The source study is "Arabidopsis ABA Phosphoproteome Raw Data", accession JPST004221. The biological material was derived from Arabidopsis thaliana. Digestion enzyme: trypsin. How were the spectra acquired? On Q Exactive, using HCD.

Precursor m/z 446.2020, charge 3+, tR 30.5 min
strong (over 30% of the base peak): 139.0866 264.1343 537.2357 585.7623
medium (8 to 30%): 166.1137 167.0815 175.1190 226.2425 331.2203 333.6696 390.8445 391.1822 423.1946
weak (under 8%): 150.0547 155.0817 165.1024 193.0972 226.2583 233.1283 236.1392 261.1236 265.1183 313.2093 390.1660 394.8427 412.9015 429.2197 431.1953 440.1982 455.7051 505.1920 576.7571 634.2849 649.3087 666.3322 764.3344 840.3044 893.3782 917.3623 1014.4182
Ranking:
- S(-18.01)PPYEDGYDRR | very likely, 90%
PTMs: dehydration on S1
Formula: C58H81N17O20
Theoretical neutral mass: 1335.5844 Da
Precursor error: -0.2 ppm
Backbone bonds with an ion: 8 of 10
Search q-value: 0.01
Observed mass: 1335.584 Da
Fragment assignments:
175.1190,y1 +R
331.2203,y2 +R
166.1137,y2++
666.3322,y5 +GYD
333.6696,y5++
391.1822,y6++ +D
455.7051,y7++ +E
537.2357,y8++ +Y
585.7623,y9++ +P
390.8445,y9+++
634.2849,y10++ +P
423.1946,y10+++
167.0815,b2 +S(-18.01)P
264.1343,b3 +P
313.2093,y2-H2O
429.2197,y3-NH3
649.3087,y5-NH3
764.3344,y6-NH3
893.3782,y7-NH3
576.7571,y9-H2O++
139.0866,a2
236.1392,a3
440.1982,precursor-H2O+++
233.1283,PY-CO internal
261.1236,PY internal
390.1660,PYE internal
505.1920,PYED internal